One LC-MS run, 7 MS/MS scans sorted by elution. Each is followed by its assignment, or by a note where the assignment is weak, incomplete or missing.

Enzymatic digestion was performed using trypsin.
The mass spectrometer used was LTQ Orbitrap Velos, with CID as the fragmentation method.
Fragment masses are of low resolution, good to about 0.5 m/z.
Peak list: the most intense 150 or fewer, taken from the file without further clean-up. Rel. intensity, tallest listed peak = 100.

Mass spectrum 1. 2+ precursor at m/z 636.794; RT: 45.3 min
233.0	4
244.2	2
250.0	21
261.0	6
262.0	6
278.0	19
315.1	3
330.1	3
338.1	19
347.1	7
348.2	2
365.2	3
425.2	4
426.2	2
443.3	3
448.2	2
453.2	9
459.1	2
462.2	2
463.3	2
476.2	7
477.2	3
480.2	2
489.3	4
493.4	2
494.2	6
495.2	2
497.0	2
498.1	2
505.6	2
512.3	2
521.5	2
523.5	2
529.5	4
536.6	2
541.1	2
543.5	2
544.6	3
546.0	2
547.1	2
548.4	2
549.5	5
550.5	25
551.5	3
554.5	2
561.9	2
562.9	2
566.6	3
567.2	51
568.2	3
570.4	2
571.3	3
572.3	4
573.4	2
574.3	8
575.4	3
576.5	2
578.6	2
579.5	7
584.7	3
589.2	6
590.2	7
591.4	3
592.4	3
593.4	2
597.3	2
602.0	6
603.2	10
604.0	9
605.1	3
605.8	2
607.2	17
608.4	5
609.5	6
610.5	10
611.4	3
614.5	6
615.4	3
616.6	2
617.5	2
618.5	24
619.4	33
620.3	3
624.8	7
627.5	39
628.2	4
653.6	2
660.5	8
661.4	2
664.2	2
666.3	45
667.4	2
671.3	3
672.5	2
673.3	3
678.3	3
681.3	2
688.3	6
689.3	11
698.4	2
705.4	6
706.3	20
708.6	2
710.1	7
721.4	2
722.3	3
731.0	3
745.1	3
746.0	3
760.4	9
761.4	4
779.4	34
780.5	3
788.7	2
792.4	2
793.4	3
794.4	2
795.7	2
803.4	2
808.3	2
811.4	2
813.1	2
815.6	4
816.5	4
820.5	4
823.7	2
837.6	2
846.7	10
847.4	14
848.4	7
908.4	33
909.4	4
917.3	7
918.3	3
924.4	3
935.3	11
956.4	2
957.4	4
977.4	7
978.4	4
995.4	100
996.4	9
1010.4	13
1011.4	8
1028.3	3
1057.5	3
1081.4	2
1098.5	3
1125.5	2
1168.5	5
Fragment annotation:
ion	m/z
y2 +YR	338.1
y3 +D	453.2
y4 +N	567.2
y5 +V	666.3
y6 +L	779.4
y7 +E	908.4
y8 +S	995.4
b2 +NY	278.0
b3 +S	365.2
b4 +E	494.2
b5 +L	607.2
b6 +V	706.3
b8 +ND	935.3
b9 +Y	1098.5
y8-H2O	977.4
b2-NH3	261.0
b3-H2O	347.1
b4-H2O	476.2
b5-H2O	589.2
b6-H2O	688.3
b6-NH3	689.3
b7-NH3	803.4
a2	250.0
prec-H2O++	627.5
b4 iso1	495.2
y4 iso1	568.2
b5 iso1	608.4
y5 iso1	667.4
y6 iso1	780.5
y7 iso1	909.4
y8 iso1	996.4
Interpretation: NYSELVNDYR, 99%
PTMs: none; Elemental formula: C55H81N15O20; Bonds covered: 8 of 9; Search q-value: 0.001

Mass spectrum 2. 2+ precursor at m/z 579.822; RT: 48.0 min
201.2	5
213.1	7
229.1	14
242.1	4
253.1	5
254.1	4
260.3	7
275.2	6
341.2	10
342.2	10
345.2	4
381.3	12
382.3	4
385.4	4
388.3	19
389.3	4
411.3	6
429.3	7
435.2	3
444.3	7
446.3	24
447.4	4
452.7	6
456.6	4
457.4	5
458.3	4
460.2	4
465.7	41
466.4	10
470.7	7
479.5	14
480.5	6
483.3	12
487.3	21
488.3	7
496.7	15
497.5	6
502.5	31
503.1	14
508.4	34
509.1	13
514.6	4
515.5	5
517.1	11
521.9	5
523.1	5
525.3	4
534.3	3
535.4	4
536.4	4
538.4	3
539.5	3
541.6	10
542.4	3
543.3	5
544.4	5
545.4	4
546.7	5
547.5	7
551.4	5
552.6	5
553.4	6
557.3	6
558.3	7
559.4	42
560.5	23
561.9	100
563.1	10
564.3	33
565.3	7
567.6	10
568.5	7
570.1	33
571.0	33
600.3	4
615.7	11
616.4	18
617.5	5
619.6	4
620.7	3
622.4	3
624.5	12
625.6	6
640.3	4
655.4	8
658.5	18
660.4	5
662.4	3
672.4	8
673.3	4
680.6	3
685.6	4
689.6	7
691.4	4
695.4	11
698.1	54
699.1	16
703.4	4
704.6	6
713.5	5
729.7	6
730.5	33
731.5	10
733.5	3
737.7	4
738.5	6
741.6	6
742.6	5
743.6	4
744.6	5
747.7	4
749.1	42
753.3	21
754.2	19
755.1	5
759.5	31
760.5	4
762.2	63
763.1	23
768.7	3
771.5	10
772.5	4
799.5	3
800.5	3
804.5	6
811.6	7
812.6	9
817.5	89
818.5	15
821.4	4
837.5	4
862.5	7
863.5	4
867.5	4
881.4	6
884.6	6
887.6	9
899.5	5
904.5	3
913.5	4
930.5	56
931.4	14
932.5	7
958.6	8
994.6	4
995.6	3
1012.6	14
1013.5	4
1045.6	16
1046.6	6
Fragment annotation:
ion	m/z
y2 +QK	275.2
y3 +L	388.3
y4 +V	487.3
y5 +E	616.4
y6 +N	730.5
y7 +S	817.5
y8 +I	930.5
y8++	465.7
y9 +D	1045.6
b2 +ID	229.1
b3 +I	342.2
b4 +S	429.3
b5 +N	543.3
b6 +E	672.4
b7 +V	771.5
b8 +L	884.6
b9 +Q	1012.6
y7-H2O	799.5
y8-NH3	913.5
b4-H2O	411.3
b5-H2O	525.3
b6-NH3	655.4
b8-NH3	867.5
b9-H2O	994.6
a2	201.2
y3 iso1	389.3
y4 iso1	488.3
y5 iso1	617.5
b6 iso1	673.3
y6 iso1	731.5
b7 iso1	772.5
y7 iso1	818.5
y8 iso1	931.4
b9 iso1	1013.5
y9 iso1	1046.6
Interpretation: IDISNEVLQK, 99%
PTMs: none; Elemental formula: C50H87N13O18; Bonds covered: 9 of 9; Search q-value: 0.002

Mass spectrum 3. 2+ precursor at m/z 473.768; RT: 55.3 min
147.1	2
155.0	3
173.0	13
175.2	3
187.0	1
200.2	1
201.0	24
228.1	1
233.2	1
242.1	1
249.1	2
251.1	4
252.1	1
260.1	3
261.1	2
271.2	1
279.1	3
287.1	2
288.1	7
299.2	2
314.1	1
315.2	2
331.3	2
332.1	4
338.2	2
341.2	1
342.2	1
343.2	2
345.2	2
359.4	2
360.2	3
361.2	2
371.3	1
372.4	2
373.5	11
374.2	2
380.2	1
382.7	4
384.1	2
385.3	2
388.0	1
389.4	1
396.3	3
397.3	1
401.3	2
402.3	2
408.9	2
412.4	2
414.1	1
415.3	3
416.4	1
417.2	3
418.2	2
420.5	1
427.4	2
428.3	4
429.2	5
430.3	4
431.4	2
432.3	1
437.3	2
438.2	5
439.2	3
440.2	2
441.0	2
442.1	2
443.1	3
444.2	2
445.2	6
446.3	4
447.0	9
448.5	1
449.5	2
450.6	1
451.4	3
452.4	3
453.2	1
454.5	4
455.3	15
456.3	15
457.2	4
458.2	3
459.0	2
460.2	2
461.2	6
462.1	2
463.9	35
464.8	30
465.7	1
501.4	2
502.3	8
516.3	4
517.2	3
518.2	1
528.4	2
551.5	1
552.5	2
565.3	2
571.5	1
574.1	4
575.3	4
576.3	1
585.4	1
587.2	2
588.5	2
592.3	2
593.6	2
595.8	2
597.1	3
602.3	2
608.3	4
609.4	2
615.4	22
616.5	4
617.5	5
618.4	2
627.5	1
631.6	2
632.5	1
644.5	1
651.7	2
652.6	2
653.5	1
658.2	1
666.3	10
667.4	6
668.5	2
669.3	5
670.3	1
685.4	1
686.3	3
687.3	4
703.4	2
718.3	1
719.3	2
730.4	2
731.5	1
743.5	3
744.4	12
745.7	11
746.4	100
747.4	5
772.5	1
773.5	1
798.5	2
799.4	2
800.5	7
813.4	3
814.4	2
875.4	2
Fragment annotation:
ion	m/z
y2 +LK	260.1
y4 +EI	502.3
y5 +L	615.4
y6 +M	746.4
b2 +AE	201.0
b3 +M	332.1
b4 +L	445.2
b6 +EI	687.3
b7 +L	800.5
b6-H2O	669.3
a2	173.0
y5 iso1	616.5
b6-H2O iso1	670.3
y6 iso1	747.4
Interpretation: AEMLEILK, 95%
PTMs: none; Elemental formula: C42H75N9O13S; Bonds covered: 5 of 7; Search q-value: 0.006

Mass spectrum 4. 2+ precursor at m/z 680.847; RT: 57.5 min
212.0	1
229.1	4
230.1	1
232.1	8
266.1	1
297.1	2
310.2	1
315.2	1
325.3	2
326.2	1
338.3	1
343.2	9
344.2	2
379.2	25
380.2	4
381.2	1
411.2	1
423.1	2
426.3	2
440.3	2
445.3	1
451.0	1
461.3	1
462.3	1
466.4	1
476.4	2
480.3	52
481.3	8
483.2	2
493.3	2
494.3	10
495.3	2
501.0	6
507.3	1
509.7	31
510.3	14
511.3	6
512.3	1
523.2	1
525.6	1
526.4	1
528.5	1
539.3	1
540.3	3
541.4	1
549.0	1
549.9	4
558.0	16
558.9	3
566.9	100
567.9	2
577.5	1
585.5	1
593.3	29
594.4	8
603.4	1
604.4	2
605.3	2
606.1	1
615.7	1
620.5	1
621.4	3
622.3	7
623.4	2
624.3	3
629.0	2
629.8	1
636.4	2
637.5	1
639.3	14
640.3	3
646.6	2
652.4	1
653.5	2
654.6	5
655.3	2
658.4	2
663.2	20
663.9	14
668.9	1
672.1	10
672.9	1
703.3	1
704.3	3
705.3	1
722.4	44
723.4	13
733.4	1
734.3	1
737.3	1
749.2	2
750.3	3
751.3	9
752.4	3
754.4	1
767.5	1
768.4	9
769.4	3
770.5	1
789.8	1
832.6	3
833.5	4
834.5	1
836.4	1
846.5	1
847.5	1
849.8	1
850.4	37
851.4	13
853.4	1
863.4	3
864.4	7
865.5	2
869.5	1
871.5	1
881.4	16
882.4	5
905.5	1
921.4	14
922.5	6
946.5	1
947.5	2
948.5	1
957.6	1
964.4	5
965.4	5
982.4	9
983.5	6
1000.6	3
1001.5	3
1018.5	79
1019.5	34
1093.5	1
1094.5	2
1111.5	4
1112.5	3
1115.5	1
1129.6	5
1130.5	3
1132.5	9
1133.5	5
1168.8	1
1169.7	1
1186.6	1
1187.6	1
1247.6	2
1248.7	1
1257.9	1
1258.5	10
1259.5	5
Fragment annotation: none made
Interpretation: no confident match

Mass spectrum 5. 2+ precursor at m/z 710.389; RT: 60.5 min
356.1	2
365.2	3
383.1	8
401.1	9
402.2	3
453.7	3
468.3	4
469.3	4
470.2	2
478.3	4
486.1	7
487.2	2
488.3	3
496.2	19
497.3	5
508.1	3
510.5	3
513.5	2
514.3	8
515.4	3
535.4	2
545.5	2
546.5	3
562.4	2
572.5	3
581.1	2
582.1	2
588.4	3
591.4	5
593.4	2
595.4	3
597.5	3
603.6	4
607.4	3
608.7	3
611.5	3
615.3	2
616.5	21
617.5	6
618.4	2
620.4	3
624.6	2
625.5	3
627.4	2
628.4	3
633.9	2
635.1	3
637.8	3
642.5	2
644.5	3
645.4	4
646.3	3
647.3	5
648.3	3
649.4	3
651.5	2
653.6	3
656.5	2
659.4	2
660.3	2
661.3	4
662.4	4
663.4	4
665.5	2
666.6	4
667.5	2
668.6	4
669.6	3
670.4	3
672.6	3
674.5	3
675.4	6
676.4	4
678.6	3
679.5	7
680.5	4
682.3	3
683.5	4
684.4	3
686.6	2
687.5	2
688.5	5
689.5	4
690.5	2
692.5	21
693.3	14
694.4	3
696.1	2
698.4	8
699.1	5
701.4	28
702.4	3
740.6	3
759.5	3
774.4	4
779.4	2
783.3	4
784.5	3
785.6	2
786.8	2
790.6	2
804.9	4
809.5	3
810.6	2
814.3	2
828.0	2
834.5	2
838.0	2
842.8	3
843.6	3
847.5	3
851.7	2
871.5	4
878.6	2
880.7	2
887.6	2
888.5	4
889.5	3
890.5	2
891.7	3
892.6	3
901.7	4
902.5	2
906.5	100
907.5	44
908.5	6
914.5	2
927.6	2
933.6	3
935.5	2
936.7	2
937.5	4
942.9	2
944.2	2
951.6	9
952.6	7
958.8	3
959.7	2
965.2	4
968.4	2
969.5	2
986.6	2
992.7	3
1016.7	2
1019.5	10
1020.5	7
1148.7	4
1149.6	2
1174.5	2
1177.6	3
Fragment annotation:
ion	m/z
y8	906.5
y9 +L	1019.5
b4	401.1
b5 +L	514.3
y8-H2O	888.5
y11-H2O++	616.5
b4-H2O	383.1
b5-H2O	496.2
prec-H2O++	701.4
b4 iso1	402.2
b5-H2O iso1	497.3
b5 iso1	515.4
y8-H2O iso1	889.5
y8 iso1	907.5
y9 iso1	1020.5
Interpretation: IGTELPFATETLK, 98%
PTMs: none; Elemental formula: C65H106N14O21; Bonds covered: 2 of 12; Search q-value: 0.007

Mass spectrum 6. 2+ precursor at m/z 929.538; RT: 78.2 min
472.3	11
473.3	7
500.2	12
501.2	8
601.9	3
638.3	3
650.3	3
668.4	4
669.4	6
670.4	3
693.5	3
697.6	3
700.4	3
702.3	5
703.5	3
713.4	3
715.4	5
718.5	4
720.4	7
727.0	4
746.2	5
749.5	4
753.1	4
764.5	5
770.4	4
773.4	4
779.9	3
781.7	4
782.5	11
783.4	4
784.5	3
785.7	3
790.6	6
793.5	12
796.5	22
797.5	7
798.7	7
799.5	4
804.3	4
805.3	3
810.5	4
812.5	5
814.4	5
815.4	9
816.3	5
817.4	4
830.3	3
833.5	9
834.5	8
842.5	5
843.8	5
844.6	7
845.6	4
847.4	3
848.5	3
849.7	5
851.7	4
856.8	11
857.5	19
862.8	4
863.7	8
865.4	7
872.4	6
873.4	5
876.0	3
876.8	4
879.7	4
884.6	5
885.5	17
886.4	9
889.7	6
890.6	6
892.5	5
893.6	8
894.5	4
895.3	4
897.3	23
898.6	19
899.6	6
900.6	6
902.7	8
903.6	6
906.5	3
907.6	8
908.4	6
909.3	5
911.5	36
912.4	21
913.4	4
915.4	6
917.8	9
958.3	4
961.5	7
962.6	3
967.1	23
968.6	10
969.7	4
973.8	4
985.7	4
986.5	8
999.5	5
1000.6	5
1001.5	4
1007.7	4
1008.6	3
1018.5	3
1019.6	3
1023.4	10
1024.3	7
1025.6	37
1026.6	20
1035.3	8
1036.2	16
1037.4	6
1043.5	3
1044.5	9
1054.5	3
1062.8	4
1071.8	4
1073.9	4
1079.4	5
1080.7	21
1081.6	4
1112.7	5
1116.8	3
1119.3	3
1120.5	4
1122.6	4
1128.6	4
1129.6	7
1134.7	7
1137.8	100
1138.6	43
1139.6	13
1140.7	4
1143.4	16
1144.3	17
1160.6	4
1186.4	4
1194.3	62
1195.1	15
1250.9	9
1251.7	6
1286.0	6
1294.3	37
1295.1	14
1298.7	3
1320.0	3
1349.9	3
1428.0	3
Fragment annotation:
ion	m/z
y8	796.5
y9 +T	897.3
y10 +A	968.6
y11 +G	1025.6
b7	720.4
b8 +L	833.5
b10 +GA	961.5
b7-H2O	702.3
b8-H2O	815.4
b9-H2O	872.4
b11-H2O	1044.5
y8 iso1	797.5
b8-H2O iso1	816.3
b10 iso1	962.6
y10 iso1	969.7
y11 iso1	1026.6
Interpretation: YAGVDTLLGATPLLGAVVK, 90%
PTMs: none; Elemental formula: C86H144N20O25; Bonds covered: 5 of 18; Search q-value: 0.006

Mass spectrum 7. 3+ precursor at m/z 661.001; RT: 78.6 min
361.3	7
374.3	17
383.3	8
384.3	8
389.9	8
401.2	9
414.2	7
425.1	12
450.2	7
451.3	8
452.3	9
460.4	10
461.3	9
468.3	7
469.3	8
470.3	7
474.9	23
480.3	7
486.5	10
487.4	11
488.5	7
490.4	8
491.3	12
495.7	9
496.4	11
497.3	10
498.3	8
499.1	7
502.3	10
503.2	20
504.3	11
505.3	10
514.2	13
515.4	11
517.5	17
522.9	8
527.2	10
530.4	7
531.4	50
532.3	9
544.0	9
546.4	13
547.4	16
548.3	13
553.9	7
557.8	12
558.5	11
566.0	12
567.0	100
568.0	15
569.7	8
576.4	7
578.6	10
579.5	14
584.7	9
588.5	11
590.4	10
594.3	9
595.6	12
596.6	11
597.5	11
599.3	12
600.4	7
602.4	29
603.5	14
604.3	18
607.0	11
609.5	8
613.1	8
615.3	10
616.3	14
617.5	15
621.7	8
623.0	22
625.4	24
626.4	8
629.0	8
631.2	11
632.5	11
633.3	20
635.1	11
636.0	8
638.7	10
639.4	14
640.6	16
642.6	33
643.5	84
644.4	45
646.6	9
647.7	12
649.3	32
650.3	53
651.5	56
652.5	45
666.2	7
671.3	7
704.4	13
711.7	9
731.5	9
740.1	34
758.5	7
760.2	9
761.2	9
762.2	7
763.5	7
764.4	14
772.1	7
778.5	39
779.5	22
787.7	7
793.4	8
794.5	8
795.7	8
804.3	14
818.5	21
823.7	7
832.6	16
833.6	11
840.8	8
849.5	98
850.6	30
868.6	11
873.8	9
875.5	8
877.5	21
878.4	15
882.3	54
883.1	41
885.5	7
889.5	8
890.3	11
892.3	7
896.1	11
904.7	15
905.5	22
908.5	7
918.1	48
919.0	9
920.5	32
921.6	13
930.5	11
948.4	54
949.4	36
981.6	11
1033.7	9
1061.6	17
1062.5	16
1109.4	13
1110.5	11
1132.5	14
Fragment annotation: none made
Interpretation: no confident match